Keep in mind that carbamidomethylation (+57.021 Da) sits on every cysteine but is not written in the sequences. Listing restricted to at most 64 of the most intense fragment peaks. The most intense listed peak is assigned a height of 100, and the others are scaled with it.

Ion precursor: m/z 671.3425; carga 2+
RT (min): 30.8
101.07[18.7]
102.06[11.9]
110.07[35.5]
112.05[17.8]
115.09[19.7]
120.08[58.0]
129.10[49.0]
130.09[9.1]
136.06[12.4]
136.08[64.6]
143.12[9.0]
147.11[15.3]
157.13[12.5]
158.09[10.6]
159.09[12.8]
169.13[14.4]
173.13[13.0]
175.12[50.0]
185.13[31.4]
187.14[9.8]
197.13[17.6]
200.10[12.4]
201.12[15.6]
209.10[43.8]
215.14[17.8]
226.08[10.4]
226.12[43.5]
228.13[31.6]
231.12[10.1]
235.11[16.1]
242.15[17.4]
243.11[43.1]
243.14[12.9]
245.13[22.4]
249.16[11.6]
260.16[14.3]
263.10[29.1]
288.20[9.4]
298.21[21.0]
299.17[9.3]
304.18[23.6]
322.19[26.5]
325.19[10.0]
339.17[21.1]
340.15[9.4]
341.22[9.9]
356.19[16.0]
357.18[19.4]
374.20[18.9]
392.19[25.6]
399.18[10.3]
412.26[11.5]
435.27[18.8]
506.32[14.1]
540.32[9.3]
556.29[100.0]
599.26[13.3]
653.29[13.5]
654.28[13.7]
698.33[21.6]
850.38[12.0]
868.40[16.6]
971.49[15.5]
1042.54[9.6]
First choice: NFHAEVSTPQVL
Estimated probability: 30%
Alternative assignments: NFHAEVSTPVQL (5%)
The peaks leave doubt about the order of one residue pair.
Precursor neutral mass: 1340.670 Da
Peak labels under the best match: 101.07 imm. Q, 102.06 imm. E, 110.07 imm. H, 120.08 imm. F, 341.22 y3-H2O, 399.18 b3, 599.26 b5, 698.33 b6, 868.40 b8-H2O

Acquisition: The biological source of the sample is Saccharomyces cerevisiae. Recorded for this sample: material: affinity-purified protein complexes from cell lysate; medium: YPD rich medium; time: grown to OD600 1.0; extract: anti-FLAG or IgG bead affinity purification, on-bead trypsin digest. The digestion used trypsin. Spectra from Q Exactive HF, fragmentation method HCD.